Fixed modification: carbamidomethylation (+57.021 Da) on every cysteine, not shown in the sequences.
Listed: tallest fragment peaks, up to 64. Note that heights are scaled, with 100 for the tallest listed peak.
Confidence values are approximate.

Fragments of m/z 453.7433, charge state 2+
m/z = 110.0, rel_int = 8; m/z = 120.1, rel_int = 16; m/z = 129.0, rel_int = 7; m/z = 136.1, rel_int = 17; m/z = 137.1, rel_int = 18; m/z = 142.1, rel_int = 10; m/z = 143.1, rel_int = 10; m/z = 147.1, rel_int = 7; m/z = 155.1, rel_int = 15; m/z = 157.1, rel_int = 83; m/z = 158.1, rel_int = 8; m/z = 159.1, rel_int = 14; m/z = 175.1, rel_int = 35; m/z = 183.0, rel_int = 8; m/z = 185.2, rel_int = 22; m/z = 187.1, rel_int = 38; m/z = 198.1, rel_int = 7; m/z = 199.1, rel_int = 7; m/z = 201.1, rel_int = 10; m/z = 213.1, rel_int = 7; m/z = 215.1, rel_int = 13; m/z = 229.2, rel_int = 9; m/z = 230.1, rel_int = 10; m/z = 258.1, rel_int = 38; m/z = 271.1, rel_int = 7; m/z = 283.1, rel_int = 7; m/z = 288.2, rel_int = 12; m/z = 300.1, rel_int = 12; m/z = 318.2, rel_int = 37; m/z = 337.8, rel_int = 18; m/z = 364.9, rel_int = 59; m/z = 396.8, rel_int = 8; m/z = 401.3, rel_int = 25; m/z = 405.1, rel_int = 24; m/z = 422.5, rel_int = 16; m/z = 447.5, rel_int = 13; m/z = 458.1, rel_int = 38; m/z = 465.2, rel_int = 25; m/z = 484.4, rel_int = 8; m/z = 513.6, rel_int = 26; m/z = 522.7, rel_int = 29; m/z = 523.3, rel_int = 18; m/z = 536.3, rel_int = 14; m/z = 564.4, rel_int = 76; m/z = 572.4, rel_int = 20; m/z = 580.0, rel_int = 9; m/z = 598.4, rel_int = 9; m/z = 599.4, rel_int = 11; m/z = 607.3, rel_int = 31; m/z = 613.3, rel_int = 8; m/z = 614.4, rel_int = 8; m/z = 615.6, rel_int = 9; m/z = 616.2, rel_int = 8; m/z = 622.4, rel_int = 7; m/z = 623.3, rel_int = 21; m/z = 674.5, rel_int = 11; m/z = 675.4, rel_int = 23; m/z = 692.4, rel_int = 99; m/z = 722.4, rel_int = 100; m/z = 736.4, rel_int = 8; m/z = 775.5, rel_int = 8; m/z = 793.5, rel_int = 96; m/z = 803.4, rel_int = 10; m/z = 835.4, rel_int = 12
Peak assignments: 155.1 is y(1); 318.2 is y(2); 465.2 is y(3); 536.3 is y(4); 607.3 is y(5); 722.4 is y(6); 835.4 is y(7); 185.2 is b(2); 300.1 is b(3); 137.1 is y(1)-18; 283.1 is b(3)-17; 157.1 is a(2); 120.1 is immonium F; 136.1 is immonium Y
Top candidate: ALDAAFYK[+8.0142]
Assignment confidence: high
Alternative assignments: none close
Mods: a heavy SILAC label on K8; Monoisotopic mass: 905.4738 Da; Precursor mass error: -2.0 ppm; Bond coverage: 7 of 7; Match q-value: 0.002; Organism: Homo sapiens; Neutral mass: 905.472 Da; Residues the ladder does not order: none

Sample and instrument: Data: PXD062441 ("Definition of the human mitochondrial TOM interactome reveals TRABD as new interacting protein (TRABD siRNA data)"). Organism of origin: Homo sapiens. Conditions of this sample: strain: HEK293 Flp-In T-REx; material: whole cell lysate; medium: SILAC DMEM high glucose with 10% dialyzed FBS; time: 72 h after siRNA transfection; silac mix: TRABD siRNA versus non-targeting siRNA. The digestion used trypsin. MS/MS on Orbitrap Ascend, fragmentation by HCD. MS2 resolution: low (0.5 m/z tolerance).